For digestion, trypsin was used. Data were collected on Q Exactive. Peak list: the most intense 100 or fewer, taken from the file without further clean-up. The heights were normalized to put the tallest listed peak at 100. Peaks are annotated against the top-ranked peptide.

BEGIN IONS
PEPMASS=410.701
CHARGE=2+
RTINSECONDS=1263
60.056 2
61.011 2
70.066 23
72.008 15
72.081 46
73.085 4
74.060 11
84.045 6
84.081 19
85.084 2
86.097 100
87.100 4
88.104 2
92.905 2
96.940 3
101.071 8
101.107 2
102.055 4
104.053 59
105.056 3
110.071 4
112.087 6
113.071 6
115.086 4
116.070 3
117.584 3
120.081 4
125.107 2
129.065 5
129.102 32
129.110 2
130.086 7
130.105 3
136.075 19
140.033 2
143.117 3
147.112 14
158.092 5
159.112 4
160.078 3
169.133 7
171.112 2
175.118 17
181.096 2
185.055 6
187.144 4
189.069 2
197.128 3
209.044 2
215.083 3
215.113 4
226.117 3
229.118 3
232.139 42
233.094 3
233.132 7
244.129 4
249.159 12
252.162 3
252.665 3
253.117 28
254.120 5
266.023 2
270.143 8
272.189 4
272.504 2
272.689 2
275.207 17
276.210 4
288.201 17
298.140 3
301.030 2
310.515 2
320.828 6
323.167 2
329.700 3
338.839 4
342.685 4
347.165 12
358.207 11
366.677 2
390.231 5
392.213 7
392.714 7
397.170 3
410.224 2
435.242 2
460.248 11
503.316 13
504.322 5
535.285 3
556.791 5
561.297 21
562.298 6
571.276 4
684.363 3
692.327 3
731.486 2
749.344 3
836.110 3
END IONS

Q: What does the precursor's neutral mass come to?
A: 819.387 Da, obtained as 2 × (m/z − 1.00728).

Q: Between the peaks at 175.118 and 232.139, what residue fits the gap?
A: Gap: 57.021 | Match: glycine (G) | Residue mass: 57.021

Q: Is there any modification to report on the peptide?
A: The answer is no.

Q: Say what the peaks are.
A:
175.118  y1 +R
232.139  y2 +G
347.165  y3 +D
460.248  y4 +L
561.297  y5 +T
692.327  y6 +M
129.065  b2 +AG
158.092  y1-NH3
215.113  y2-NH3
101.071  a2
74.060  imm T
86.097  imm L/I
104.053  imm M
112.087  imm R-NH3
87.100  imm L/I iso1
105.056  imm M iso1
562.298  y5 iso1

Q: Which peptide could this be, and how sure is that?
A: AGMTLDGR (confident)

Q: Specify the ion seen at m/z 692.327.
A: The peak at m/z 692.327 comes from y6, that is, the last 6 residues (MTLDGR), charge 1+.

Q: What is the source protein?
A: Riboflavin biosynthesis protein RibD (ribD, A0A0K2GFG4), residues 129 to 136.

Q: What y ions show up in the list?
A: y1, y2, y3, y4, y5 and y6.